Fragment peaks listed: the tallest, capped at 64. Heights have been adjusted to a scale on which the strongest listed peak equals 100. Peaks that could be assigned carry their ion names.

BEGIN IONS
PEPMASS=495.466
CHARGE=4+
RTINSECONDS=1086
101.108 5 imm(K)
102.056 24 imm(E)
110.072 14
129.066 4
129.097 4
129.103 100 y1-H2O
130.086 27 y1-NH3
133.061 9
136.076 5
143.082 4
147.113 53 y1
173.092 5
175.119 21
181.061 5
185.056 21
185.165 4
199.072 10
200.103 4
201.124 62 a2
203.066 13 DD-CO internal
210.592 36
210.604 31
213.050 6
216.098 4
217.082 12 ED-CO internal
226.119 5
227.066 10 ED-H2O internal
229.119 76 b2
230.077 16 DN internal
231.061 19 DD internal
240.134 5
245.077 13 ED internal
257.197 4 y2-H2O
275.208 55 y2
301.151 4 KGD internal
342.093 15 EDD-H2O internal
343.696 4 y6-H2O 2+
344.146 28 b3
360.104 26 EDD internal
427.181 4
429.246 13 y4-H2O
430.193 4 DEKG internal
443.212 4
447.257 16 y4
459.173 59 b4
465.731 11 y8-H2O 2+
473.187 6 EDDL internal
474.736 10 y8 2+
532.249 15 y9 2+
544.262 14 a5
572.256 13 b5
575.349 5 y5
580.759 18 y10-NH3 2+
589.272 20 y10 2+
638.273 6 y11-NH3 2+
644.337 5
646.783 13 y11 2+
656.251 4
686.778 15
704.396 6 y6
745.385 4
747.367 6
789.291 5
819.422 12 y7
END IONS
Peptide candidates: {"VEDDLDDNDEDEKGDKK": "99%"}
PTMs: none
Calculated monoisotopic mass: 1977.8287 Da
Share of listed intensity explained: 77%
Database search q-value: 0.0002
Residues whose order the peaks leave open: V1-E2, G14-D15

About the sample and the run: The sample was prepared from Macrostomum lignano. Sample conditions: strain: DV1; material: tail tissue; extract: deglycosylated. Protein digestion was performed with trypsin. Peptides were fragmented with HCD and the spectra were recorded on Q Exactive.